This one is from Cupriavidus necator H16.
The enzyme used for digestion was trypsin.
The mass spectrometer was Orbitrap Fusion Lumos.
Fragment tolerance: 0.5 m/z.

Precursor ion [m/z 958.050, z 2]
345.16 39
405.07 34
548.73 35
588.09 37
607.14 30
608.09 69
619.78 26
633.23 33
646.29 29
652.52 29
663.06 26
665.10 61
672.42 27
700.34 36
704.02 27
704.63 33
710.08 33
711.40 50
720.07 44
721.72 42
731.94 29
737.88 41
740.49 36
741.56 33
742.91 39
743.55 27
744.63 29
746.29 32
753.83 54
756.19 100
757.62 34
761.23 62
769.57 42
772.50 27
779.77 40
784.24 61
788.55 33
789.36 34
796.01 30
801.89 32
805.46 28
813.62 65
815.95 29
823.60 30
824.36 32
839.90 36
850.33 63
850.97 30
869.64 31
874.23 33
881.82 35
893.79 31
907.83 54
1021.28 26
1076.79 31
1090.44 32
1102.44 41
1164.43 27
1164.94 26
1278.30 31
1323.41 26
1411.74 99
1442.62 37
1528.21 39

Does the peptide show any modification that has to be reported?
No modifications to list.

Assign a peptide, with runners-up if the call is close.
  AFEGVEKLVELNLQVVK (prob. 0.99)

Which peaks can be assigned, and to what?
345.16 → y3
405.07 → b4
633.23 → b6
700.34 → y6
761.23 → b7
1102.44 → b10
1411.74 → y12
1442.62 → b13

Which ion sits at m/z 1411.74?
The ion y12 accounts for m/z 1411.74: the last 12 residues (EKLVELNLQVVK), charge 1+.

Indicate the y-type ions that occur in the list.
y3, y6 and y12.